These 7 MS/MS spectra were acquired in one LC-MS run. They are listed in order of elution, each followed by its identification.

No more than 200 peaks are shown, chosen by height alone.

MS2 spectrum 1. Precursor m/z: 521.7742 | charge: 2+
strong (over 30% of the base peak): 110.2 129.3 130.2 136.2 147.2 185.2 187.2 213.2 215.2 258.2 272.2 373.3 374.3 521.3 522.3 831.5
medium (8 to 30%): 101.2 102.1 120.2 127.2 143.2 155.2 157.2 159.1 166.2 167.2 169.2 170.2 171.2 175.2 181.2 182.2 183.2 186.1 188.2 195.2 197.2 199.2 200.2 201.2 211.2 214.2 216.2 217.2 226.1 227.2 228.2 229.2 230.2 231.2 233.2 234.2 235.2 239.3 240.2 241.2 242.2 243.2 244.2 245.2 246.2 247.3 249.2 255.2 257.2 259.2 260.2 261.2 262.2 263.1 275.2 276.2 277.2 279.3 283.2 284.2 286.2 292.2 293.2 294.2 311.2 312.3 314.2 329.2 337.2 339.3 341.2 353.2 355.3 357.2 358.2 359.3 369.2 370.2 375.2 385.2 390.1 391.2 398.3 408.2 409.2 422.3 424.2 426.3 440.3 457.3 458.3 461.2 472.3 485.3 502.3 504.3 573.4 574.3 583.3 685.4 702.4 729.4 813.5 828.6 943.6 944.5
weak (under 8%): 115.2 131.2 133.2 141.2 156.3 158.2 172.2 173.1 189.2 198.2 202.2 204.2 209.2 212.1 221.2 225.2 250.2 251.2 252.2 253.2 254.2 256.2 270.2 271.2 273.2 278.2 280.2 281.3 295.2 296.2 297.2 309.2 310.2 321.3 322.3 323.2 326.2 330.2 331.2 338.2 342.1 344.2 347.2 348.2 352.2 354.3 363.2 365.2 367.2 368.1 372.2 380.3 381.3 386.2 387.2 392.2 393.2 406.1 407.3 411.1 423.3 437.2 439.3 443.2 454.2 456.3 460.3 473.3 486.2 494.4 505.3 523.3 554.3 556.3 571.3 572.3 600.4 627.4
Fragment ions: y1-H2O (129.3), y1 (147.2), a2 (187.2), b2-H2O (197.2), b2 (215.2), y2 (276.2), a3 (286.2), b3-H2O (296.2), b3 (314.2), y3 (373.3), y3 isotope (374.3), b4 (443.2), y4 (472.3), y4 isotope (473.3), b5-NH3 (554.3), b5 (571.3), y5 (600.4), y6 (729.4), y7 (828.6), y8 (943.6)
First choice: VDVEQVPEK, probability 99%
Theoretical neutral mass: 1041.5342 Da
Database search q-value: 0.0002
Organism: Apis mellifera
Order taken from the database: none

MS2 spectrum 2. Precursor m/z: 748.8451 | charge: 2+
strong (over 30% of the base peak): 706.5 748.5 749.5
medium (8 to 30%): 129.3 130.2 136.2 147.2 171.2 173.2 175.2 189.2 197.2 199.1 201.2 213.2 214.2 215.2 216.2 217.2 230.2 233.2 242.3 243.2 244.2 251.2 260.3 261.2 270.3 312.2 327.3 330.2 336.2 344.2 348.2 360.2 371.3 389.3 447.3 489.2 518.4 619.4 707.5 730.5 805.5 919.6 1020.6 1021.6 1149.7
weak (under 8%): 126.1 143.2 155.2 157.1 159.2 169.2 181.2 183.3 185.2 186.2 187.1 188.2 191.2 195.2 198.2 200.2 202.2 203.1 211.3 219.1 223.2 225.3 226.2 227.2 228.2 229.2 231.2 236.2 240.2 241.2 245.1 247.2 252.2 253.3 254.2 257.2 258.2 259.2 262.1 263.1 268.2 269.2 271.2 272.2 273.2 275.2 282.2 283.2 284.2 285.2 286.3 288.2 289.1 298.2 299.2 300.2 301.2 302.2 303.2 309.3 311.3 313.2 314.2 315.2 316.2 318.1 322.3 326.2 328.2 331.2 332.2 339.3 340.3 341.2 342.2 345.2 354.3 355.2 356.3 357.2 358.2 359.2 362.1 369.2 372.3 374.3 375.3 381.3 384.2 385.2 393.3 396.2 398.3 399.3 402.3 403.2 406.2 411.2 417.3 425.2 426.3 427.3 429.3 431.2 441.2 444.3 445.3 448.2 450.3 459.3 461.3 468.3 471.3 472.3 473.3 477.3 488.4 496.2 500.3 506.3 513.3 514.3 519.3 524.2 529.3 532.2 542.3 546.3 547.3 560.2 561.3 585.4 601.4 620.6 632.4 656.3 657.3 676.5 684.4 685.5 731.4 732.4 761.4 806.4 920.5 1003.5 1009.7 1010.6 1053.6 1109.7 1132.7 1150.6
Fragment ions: y1-H2O (129.3), y1 (147.2), a2 (189.2), b2-H2O (199.1), b2 (217.2), y2-H2O (242.3), y2 (260.3), b3-H2O (330.2), b3 (348.2), y3 (389.3), b4-H2O (459.3), b4 (477.3), y4 (518.4), y4 isotope (519.3), y5 (619.4), y5 isotope (620.6), y6 (706.5), y6 isotope (707.5), y7 (805.5), y7 isotope (806.4), y8 (919.6), y8 isotope (920.5), y9 (1020.6), y9 isotope (1021.6), y10 (1149.7), y10 isotope (1150.6)
First choice: ESMETNVSTEEIK, probability 99%
Theoretical neutral mass: 1495.6712 Da
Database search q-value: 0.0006
Organism: Apis mellifera
Order taken from the database: E1-S2

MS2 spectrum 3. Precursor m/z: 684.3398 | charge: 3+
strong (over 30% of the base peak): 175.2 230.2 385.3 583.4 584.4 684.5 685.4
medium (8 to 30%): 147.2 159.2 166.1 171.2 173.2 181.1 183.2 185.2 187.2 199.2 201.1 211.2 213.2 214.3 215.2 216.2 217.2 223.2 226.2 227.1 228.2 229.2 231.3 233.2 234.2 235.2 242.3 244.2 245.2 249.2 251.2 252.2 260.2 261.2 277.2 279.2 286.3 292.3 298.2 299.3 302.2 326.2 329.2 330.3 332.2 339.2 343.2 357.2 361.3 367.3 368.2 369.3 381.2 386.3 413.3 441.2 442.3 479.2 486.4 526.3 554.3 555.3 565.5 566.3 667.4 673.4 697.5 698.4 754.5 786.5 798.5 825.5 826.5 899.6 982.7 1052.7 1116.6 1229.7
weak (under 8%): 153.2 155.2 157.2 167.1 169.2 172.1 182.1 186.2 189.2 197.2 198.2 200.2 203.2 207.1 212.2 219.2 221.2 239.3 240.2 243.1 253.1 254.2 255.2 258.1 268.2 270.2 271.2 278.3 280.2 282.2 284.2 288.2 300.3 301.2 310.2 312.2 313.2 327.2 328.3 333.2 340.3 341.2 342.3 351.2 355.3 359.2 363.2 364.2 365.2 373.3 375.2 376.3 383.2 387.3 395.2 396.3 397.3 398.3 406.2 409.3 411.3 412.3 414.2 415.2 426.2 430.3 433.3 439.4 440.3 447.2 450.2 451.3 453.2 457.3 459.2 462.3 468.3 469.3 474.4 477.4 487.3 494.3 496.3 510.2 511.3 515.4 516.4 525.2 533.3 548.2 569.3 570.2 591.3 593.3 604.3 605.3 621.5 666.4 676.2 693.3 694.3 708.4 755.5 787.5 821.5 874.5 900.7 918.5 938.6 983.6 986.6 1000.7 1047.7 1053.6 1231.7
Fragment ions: y1-H2O (157.2), y1 (175.2), a2 (217.2), b2-H2O (227.1), b4++ (230.2), b2 (245.2), y2-H2O (270.2), y2 (288.2), b3-H2O (326.2), y3-H2O (367.3), y3 (385.3), y3 isotope (386.3), b4-H2O (441.2), b4 (459.2), y4 (486.4), y4 isotope (487.3), b9++ (533.3), b5-H2O (554.3), y5-H2O (565.5), y5 (583.4), y5 isotope (584.4), b6-H2O (667.4), y6 (697.5), y7 (798.5), y8 (899.6), b8-H2O (918.5), y9 (986.6), y11 (1229.7)
First choice: EDVDLIHNESTTNPTPIR, probability 99%
Theoretical neutral mass: 2049.9967 Da
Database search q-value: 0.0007
Organism: Apis mellifera
Order taken from the database: E1-D2, V3-D4, L5-H7, N8-E9

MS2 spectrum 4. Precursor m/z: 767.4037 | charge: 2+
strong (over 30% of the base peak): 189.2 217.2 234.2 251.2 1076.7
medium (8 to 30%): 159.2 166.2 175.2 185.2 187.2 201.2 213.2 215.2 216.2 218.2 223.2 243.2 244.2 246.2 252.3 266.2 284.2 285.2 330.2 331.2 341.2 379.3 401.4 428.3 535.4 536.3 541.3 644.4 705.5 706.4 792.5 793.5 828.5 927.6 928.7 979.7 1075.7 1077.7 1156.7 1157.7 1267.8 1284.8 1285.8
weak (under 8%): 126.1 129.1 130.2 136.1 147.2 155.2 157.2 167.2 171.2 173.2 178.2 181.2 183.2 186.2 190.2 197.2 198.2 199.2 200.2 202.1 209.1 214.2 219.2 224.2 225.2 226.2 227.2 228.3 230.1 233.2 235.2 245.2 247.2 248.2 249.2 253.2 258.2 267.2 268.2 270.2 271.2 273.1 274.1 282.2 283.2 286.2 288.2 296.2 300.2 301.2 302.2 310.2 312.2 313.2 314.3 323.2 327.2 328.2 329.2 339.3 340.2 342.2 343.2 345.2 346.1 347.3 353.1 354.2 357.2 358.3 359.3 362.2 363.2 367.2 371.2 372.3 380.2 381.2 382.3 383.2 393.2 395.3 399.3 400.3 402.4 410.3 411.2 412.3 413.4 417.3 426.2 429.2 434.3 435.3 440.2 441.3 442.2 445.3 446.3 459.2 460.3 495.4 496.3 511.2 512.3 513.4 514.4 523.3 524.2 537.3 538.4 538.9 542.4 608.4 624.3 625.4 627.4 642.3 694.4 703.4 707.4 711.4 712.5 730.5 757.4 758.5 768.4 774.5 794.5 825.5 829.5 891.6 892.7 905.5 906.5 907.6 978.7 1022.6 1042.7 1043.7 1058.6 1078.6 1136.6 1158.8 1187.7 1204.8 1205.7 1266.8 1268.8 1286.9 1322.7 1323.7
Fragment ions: y1-H2O (129.1), y1 (147.2), a2 (189.2), b2-H2O (199.2), b2 (217.2), y2 (234.2), a3 (302.2), b3-H2O (312.2), y3-H2O (329.2), b3 (330.2), y3 (347.3), y4-NH3 (417.3), y4 (434.3), y4 isotope (435.3), b4 (459.2), y5 (535.4), b6-H2O (625.4), y7 (705.5), y8-H2O (774.5), y8 (792.5), y9 (891.6), y10 (978.7), y11 (1075.7), y12 (1204.8)
First choice: SEIEPSVSGITSISK, probability 99%
Theoretical neutral mass: 1532.7934 Da
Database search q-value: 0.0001
Organism: Apis mellifera
Order taken from the database: S1-E2, G9-I10

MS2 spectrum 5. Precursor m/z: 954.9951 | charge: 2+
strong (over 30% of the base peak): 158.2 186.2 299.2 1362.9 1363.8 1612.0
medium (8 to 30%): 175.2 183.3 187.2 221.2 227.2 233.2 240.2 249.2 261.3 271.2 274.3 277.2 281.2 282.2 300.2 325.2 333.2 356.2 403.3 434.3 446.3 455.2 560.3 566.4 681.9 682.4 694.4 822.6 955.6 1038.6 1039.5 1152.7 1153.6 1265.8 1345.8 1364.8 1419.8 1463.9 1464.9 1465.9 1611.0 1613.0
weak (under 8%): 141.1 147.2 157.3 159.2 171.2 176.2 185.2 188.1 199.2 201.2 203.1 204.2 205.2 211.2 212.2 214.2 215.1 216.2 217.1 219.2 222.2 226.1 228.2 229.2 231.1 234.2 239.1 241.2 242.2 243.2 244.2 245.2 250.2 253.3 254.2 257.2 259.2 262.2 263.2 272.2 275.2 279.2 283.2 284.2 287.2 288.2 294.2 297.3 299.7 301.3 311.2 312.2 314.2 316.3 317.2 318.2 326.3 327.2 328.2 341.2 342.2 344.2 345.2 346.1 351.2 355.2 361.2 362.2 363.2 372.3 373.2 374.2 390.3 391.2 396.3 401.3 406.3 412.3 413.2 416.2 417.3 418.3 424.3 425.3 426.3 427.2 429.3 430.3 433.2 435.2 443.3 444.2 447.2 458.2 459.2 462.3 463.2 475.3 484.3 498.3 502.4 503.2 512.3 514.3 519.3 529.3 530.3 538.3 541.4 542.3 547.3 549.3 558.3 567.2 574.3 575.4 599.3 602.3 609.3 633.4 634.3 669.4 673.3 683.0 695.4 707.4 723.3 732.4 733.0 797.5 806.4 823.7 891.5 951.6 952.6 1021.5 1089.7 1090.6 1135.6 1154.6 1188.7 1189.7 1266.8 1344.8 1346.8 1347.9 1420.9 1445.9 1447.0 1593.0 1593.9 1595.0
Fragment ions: y1-H2O (157.3), a2 (158.2), y1 (175.2), b2 (186.2), a3 (271.2), y2 (274.3), b3-H2O (281.2), b3-NH3 (282.2), b3 (299.2), y3 (403.3), b4-NH3 (429.3), b4 (446.3), b5-H2O (529.3), b5 (547.3), y4 (566.4), y5 (694.4), y5 isotope (695.4), y6 (822.6), y6 isotope (823.7), y7 (951.6), y7 isotope (952.6), y8 (1038.6), y8 isotope (1039.5), y9 (1152.7), y9 isotope (1153.6), y10 (1265.8), y10 isotope (1266.8), y11-H2O (1344.8), y11-NH3 (1345.8), y11-NH3 isotope (1346.8), y11 (1362.9), y11 isotope (1363.8), y12-H2O (1445.9), y12 (1463.9), y12 isotope (1464.9), y13-NH3 (1593.9), y13-NH3 isotope (1595.0), y13 (1611.0)
First choice: NAIFTPLNSEQKYEVR, probability 99%
Theoretical neutral mass: 1907.9741 Da
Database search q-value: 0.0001
Organism: Apis mellifera
Order taken from the database: N1-A2

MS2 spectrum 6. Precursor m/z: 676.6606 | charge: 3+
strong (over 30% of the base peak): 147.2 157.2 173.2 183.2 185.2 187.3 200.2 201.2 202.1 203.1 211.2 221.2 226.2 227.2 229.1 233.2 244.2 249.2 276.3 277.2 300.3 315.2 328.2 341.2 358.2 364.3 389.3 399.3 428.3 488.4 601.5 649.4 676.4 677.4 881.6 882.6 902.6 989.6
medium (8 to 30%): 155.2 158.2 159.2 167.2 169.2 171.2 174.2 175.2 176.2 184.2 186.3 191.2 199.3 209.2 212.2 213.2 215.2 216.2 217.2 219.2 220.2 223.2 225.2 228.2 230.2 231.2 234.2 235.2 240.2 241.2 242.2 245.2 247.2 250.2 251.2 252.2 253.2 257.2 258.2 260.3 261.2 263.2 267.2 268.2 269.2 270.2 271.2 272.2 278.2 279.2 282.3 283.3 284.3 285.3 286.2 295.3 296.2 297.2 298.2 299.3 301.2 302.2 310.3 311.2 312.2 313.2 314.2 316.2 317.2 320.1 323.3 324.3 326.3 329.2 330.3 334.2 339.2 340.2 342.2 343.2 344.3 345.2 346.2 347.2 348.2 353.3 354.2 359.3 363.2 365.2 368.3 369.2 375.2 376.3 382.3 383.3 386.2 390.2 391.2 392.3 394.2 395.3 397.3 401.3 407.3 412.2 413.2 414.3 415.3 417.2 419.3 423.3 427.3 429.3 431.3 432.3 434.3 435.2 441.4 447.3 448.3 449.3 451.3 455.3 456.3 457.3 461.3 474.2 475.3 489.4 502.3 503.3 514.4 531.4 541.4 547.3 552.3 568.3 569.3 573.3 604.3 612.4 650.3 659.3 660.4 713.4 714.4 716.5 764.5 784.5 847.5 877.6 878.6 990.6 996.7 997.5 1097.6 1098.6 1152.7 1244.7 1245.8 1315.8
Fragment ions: y1 (147.2), a2 (201.2), b2 (229.1), a3 (300.3), y3-H2O (323.3), b3 (328.2), y3 (341.2), b4 (399.3), y4 (428.3), y4 isotope (429.3), y5 (541.4), y6 (612.4), b13-H2O++ or y13-H2O++ (649.4), y7 or b7 (713.4), y8 or b8 (784.5), y9 (881.6), y9 isotope (882.6), y10 (996.7), y10 isotope (997.5), y11 (1097.6), y12 (1244.7), y12 isotope (1245.8), y13 (1315.8)
First choice: [+42.0106]-ADVAENAAFTDPATAISHGK, probability 99%
Theoretical neutral mass: 2026.9596 Da
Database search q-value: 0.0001
Organism: Apis mellifera
Order taken from the database: A1-D2, E5-A7, P12-T14, H18-G19

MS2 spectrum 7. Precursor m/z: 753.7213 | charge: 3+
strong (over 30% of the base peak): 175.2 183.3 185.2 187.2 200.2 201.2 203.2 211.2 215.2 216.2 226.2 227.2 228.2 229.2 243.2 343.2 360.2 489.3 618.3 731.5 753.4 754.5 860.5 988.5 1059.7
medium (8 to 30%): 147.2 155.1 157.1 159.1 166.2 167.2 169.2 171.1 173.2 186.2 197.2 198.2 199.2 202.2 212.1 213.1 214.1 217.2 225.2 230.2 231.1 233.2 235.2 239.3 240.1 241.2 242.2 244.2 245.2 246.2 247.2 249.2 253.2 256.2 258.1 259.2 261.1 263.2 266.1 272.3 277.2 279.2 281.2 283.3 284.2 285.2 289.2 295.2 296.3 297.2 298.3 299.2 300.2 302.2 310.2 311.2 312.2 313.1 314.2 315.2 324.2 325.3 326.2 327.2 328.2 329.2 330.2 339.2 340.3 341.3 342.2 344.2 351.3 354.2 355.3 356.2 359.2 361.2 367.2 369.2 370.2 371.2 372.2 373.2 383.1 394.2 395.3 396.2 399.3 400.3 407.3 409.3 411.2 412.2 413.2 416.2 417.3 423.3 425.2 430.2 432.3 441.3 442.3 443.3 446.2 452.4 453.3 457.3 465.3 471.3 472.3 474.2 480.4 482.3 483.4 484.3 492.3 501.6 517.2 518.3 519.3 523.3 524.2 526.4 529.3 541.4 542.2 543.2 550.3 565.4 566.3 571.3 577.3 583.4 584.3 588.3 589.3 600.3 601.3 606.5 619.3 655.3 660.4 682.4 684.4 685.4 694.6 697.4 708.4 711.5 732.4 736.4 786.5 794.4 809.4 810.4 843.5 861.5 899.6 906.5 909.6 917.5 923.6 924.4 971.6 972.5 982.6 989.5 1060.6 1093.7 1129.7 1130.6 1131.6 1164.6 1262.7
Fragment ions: y1 (175.2), b2 (203.2), y2 (289.2), b7++ or y3-NH3 (343.2), y3 (360.2), y4 (489.3), y5 (618.3), y5 isotope (619.3), b7 (685.4), y6 (731.5), y6 isotope (732.4), b8 (786.5), y7 (860.5), y7 isotope (861.5), b9 (899.6), y8 (988.5), y8 isotope (989.5), y9 (1059.7), y9 isotope (1060.6), b11 (1129.7), y10 (1130.6), y10 isotope (1131.6)
First choice: TTSKPGLTLTEAAQELEEANR, probability 99%
Theoretical neutral mass: 2258.1390 Da
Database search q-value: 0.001
Order taken from the database: S3-L7, T10-E11

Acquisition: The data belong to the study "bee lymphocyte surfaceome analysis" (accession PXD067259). The sample was sourced from Apis mellifera. Experimental condition: material: hemocytes; extract: cell-surface tryptic shaving peptides. Protease used: trypsin. Instrument = Orbitrap Exploris 240; fragmentation = HCD. Fragment tolerance: 0.5 m/z.